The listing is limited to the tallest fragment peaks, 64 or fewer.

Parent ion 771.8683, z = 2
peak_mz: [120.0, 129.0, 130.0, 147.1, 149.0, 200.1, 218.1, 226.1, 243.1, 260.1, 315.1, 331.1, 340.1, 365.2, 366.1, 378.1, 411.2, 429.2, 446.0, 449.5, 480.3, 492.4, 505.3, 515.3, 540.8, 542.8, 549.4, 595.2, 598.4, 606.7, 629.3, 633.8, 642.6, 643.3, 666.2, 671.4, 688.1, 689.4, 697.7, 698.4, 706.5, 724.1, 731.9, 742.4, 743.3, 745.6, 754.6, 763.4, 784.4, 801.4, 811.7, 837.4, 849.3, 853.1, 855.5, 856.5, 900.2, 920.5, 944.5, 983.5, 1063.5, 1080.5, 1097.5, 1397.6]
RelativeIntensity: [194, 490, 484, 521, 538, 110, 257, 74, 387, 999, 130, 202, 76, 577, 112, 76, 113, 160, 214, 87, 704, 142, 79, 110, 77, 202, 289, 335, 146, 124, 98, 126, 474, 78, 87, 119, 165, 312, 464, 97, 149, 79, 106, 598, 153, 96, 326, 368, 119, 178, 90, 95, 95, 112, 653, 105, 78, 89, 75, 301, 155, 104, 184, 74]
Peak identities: 260.1 b2, 480.3 y4, 855.5 y7, 742.4 y6, 365.2 y3, 147.1 y1, 129.0 y1-H2O, 642.6 y11^2, 243.1 b2-NH3, 595.2 y5, 983.5 y8, 549.4 y9^2, 218.1 y2, 331.1 b3, 120.0 immonium F, 1097.5 y9, 801.4 b7, 429.2 b4-NH3, 1063.5 b9, 743.3 y6 isotope, 706.5 y12^2, 492.4 y8^2, 784.4 b7-NH3, 366.1 y3 isotope, 200.1 y2-H2O, 856.5 y7 isotope, 1080.5 y9-NH3, 837.4 y7-H2O
Match: MQADNKLFDDFAK
Assignment confidence: 99%
Modifications: none
Formula: C68H103N17O22S
Precursor error: +2.3 ppm
Matched intensity: 61%
Measured neutral mass: 1541.722 Da

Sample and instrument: Species in the dataset: Rhizobium sp. Leaf68 and Sphingomonas sp. Leaf257. Protease for the digest: trypsin. For these measurements the instrument was Orbitrap Fusion and fragmentation was done by HCD. Fragment masses are of low resolution, good to about 0.5 m/z.